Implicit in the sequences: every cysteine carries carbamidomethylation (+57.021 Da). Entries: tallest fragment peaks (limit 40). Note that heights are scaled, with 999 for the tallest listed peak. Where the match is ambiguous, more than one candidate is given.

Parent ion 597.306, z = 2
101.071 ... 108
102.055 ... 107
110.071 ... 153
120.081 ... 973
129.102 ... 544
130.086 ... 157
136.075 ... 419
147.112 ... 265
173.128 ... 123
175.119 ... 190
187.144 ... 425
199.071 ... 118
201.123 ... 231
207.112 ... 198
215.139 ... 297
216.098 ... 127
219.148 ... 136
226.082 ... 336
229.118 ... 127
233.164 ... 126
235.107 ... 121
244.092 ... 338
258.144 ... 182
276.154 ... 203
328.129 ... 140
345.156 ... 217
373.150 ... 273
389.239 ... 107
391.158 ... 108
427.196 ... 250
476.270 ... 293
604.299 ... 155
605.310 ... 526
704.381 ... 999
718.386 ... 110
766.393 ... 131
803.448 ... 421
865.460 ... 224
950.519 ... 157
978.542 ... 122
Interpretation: ENFVVESLEK
Match confidence: confident
Mods: none | Share of listed intensity explained: 64% | Bonds covered: 8 of 9 | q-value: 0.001 | Residues whose order the peaks leave open: E1-N2
Assignments: {"704.381": "y6", "120.081": "Imm-F", "129.102": "y1-H2O", "605.310": "y5", "803.448": "y7", "244.092": "b2", "226.082": "b2-H2O", "476.270": "y4", "373.150": "b3-H2O", "147.112": "y1", "201.123": "SL internal", "276.154": "y2", "258.144": "y2-H2O", "130.086": "y1-NH3", "950.519": "y8", "229.118": "VE internal", "216.098": "a2", "173.128": "SL-CO internal", "391.158": "b3", "389.239": "y3", "102.055": "a1"}

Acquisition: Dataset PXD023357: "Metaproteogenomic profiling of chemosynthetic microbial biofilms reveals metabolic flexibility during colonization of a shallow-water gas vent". Experimental condition: organism: microbial mat metagenome (Epsilon- and Gammaproteobacteria); material: filamentous microbial biofilm; setting: shallow-water marine gas vent, about 3 m depth; extract: total protein, Laemmli buffer and urea, in-gel trypsin digest; method: label-free nanoLC-MS/MS, C18, Q Exactive HF, data-dependent acquisition. enzyme=trypsin.